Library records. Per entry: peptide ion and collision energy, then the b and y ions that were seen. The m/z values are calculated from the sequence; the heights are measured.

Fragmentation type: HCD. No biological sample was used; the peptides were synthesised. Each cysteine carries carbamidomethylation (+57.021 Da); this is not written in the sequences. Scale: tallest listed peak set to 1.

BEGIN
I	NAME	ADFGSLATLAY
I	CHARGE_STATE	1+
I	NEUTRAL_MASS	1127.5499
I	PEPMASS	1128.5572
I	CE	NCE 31
mass;I;Ion
182.08;0.070;y1
253.12;0.180;y2
334.14;0.110;b3
391.16;0.230;b4
478.19;0.530;b5
591.28;1.000;b6
662.31;0.480;b7
763.36;0.440;b8
876.45;0.130;b9
947.48;0.080;b10
END

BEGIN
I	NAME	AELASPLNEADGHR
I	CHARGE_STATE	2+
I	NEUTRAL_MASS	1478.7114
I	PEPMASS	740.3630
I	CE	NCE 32
mass;I;Ion
175.12;0.090;y1
201.09;0.530;b2
312.18;0.020;y2
314.17;0.430;b3
369.20;0.390;y3
385.21;0.100;b4
399.68;0.010;y7++
456.22;0.020;y8++
472.24;0.060;b5
484.23;0.050;y4
504.75;0.350;y9++
548.26;0.200;y10++
555.26;0.130;y5
583.78;0.040;y11++
640.32;0.050;y12++
684.31;0.100;y6
798.35;0.230;y7
911.43;0.100;y8
1008.49;1.000;y9
1095.52;0.430;y10
1166.55;0.220;y11
1279.64;0.050;y12
END

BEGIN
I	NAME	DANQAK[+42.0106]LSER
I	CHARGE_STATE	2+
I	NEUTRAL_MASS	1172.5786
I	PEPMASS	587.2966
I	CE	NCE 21
mass;I;Ion
175.12;0.100;y1
187.07;0.180;b2
301.11;0.170;b3
304.16;0.210;y2
391.19;0.670;y3
392.20;0.060;b7++
429.17;0.300;b4
437.24;0.130;y7++
494.26;0.970;y8++
500.21;0.370;b5
504.28;0.680;y4
529.78;0.070;y9++
670.32;0.300;b6
674.38;0.790;y5
745.42;1.000;y6
783.40;0.240;b7
870.43;0.060;b8
873.48;0.360;y7
987.52;0.140;y8
999.47;0.030;b9
END

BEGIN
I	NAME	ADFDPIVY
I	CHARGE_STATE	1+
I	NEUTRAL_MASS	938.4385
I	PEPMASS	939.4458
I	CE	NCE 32
mass;I;Ion
182.08;0.070;y1
187.07;0.270;b2
281.15;0.440;y2
334.14;0.170;b3
394.23;0.020;y3
449.17;0.810;b4
491.29;0.520;y4
546.22;1.000;b5
659.30;0.810;b6
758.37;0.330;b7
END

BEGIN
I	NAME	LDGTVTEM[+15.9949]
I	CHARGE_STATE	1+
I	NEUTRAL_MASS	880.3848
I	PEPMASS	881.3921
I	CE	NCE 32
mass;I;Ion
166.05;1.000;y1
229.12;0.140;b2
286.14;0.090;b3
295.10;0.260;y2
387.19;0.240;b4
396.14;0.620;y3
486.26;0.050;b5
495.21;0.110;y4
587.30;0.080;b6
653.28;0.030;y6
716.35;0.030;b7
END

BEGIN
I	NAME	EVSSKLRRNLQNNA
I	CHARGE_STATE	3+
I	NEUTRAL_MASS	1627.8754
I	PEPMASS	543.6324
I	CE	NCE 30
mass;I;Ion
204.10;0.109;y2
318.14;0.073;y3
400.73;0.036;b7++
478.79;0.091;b8++
493.27;0.036;y8++
535.81;0.091;b9++
559.28;0.109;y5
592.35;0.255;b10++
656.38;1.000;b11++
657.37;0.164;y11++
713.40;0.836;b12++
770.42;0.146;b13++
829.43;0.036;y7
END

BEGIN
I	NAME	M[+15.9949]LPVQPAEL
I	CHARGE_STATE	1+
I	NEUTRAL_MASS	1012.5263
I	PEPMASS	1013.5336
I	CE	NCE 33
mass;I;Ion
261.13;0.514;b2
332.18;0.081;y3
358.18;0.216;b3
429.23;1.000;y4
457.25;0.324;b4
557.29;0.351;y5
585.31;0.243;b5
753.41;0.297;y7
END